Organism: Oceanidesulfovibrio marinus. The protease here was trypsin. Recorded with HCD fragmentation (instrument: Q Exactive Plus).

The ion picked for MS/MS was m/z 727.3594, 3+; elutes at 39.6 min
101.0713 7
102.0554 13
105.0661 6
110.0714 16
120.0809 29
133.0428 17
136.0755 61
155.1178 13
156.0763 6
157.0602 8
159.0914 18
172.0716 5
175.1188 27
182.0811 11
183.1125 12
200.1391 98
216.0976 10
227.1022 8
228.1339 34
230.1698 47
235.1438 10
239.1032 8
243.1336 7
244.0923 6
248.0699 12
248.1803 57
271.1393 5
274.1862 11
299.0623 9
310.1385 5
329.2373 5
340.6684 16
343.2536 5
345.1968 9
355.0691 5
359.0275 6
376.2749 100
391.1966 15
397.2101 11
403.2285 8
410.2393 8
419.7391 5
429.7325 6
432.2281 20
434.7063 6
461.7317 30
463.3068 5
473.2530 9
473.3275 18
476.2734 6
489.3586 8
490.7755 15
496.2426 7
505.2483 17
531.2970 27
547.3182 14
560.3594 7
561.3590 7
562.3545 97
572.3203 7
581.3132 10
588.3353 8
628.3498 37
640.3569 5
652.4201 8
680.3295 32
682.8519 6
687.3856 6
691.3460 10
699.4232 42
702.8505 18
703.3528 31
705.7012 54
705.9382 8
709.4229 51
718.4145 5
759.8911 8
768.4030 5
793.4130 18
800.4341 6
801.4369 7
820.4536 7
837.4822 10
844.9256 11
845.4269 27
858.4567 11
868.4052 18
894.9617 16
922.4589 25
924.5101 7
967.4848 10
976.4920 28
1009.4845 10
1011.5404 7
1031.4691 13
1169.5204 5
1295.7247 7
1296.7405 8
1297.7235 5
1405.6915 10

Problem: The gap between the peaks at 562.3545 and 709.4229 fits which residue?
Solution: Between the peaks lies a gap of 147.0684, matching phenylalanine (F), for which the residue mass is 147.0684.

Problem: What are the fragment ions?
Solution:
376.2749  y1 +K(+229.16)
562.3545  y2 +W
709.4229  y3 +F
837.4822  y4 +Q
924.5101  y5 +S
1011.5404  y6 +S
329.2373  b1 +(+229.16)-V
476.2734  b2 +M(+15.99)
680.3295  b4 +GM(+15.99)
793.4130  b5 +L
922.4589  b6 +E
1009.4845  b7 +S
1169.5204  b8 +C(+57.02)
820.4536  y4-NH3
858.4567  b6-CH4SO
101.0713  immonium Q
102.0554  immonium E
120.0809  immonium F
133.0428  immonium C(cam)
159.0914  immonium W
230.1698  whole tag

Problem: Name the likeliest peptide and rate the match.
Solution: (+229.16)-VM(+15.99)GM(+15.99)LESC(+57.02)SSQFWK(+229.16) (very strong)

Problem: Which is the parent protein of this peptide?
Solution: Uncharacterized protein (E8L03_08695, A0ABX6NEG8), residues 301 to 314; it is shared, with other genes numbering 1.

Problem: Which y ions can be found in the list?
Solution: y1, y2, y3, y4, y5 and y6.

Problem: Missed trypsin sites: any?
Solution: The peptide contains none.